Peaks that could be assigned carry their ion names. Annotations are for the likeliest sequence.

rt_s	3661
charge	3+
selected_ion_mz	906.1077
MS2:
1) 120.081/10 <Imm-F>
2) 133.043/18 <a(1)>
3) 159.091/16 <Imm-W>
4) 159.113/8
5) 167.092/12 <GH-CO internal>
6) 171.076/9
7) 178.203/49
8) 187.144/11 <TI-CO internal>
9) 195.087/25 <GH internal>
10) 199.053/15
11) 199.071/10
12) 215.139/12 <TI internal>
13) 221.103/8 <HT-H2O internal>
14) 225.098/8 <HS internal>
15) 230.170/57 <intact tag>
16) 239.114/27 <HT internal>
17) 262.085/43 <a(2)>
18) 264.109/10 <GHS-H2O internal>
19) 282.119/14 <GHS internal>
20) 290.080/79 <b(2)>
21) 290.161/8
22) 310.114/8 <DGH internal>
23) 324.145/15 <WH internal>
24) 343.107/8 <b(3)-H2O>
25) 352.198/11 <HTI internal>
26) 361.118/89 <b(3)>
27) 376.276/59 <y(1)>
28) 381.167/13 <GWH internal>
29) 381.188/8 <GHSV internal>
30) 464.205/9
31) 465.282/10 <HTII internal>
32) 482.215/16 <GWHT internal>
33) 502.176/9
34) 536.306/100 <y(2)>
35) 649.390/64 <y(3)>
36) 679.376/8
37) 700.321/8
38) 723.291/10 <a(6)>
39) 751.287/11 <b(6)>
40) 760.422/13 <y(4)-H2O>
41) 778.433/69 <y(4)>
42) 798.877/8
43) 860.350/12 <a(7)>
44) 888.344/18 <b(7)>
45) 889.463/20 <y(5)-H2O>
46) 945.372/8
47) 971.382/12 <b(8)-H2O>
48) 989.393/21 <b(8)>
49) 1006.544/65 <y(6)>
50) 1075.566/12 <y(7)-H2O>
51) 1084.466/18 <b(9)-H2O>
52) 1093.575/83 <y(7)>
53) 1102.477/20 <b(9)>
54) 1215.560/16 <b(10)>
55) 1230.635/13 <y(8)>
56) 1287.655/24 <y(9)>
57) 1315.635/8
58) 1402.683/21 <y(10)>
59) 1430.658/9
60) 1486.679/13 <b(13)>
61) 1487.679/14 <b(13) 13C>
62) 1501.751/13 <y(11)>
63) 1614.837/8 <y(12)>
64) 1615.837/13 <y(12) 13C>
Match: C[Carbamidomethyl]EAFGWHTIIVDGHSVEELC[Carbamidomethyl]K[TMT6plex], probability 0.99
Chemical formula: C117[13C]4H183N30[15N]O36S2 | Precursor mass error: +0.9 ppm | Explained intensity: 88% | Bonds covered: 16 of 20 | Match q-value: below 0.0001 | From protein: Transketolase (Tkt, P40142) | Residues: 206-226 | Precursor neutral mass: 2715.301 Da | Residues the ladder does not order: C1-E2, F4-W6, V16-E17

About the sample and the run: Source species: Mus musculus. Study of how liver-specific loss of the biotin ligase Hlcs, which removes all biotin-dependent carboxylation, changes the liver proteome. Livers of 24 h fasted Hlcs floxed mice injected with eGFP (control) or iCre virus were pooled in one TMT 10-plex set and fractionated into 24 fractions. Sample conditions: run type: fraction series; material: liver; genotype: Hlcs floxed; time: 24 h fasted; tmt mix: eGFP-injected control and iCre-injected Hlcs liver knockout; fraction: 14. Proteolysis: trypsin. Which instrument and fragmentation? Orbitrap Fusion Lumos and HCD.